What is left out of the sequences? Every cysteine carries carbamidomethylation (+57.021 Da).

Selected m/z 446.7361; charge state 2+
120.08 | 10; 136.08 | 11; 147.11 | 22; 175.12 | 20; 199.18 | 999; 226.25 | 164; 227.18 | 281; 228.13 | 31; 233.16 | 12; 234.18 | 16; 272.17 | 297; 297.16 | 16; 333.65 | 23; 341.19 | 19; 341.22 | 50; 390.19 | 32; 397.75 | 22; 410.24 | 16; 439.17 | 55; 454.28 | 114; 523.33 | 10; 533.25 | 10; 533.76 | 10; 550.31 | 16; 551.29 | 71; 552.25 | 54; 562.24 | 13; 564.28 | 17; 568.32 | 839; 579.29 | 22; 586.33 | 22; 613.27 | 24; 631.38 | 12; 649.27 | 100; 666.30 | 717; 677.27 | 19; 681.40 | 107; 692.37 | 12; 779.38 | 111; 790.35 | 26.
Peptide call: LINLS[+79.9663]PR (confidence 50%); else LLNIS[+79.9663]PR (confidence 50%)
The sequence fits with Ile and with Leu.
Ion assignments under the best match:
120.08 | 10 = none; 136.08 | 11 = none; 147.11 | 22 = none; 175.12 | 20 = y1; 199.18 | 999 = a2; 226.25 | 164 = none; 227.18 | 281 = b2; 228.13 | 31 = int(IN); 233.16 | 12 = none; 234.18 | 16 = none; 272.17 | 297 = y2; 297.16 | 16 = none; 333.65 | 23 = y5 2+; 341.19 | 19 = y3-H3PO4; 341.22 | 50 = b3; 390.19 | 32 = y6 2+; 397.75 | 22 = prec-H3PO4 2+; 410.24 | 16 = none; 439.17 | 55 = y3; 454.28 | 114 = y4-H3PO4; 523.33 | 10 = b5-H3PO4; 533.25 | 10 = none; 533.76 | 10 = none; 550.31 | 16 = none; 551.29 | 71 = none; 552.25 | 54 = y4; 562.24 | 13 = none; 564.28 | 17 = none; 568.32 | 839 = y5-H3PO4; 579.29 | 22 = none; 586.33 | 22 = none; 613.27 | 24 = none; 631.38 | 12 = none; 649.27 | 100 = y5-NH3; 666.30 | 717 = y5; 677.27 | 19 = none; 681.40 | 107 = y6-H3PO4; 692.37 | 12 = none; 779.38 | 111 = y6; 790.35 | 26 = none.

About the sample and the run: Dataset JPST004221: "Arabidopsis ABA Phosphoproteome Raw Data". The analysed material came from Arabidopsis thaliana. Recorded for this sample: strain: Col-0; genotype: wild type; material: root; treatment: abscisic acid (ABA); dose: 50 µM; time: 0 min; extract: phosphopeptide enrichment (HAMMOC). The protease used was trypsin. The mass spectrometer used was Q Exactive, with HCD as the fragmentation method.